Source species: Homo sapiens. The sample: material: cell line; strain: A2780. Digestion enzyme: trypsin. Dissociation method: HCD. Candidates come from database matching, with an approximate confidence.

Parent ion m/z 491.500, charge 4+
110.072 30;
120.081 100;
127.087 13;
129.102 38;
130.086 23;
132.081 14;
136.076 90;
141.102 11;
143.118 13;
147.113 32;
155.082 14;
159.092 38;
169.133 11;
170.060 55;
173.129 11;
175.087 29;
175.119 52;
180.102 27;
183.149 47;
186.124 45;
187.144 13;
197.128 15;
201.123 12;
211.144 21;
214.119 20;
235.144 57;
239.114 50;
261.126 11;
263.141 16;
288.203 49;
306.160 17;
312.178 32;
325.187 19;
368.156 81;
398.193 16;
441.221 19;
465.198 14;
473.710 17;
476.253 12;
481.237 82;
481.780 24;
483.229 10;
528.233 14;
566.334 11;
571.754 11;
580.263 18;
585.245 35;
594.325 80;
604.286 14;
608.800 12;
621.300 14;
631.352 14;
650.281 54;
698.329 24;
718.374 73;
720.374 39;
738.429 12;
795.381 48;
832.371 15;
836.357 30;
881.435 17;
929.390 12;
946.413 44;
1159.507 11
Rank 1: THEIIPINVNNNYEHR (0.99)
Monoisotopic mass: 1961.9708 Da
Matched intensity: 36%
Precursor neutral mass: 1961.971 Da
Fragment annotation:
ion	m/z
y1	175.12
y2	312.18
y3	441.22
y4	604.29
y6	832.37
y7	946.41
y7^2+	473.71
y9^2+	580.26
b2	239.11
b3	368.16
b4	481.24
b5	594.33
y7-NH3	929.39
y7-NH3^2+	465.20
y9-NH3^2+	571.75
a5	566.33
PIN internal	325.19
imm. H	110.07
imm. Y	136.08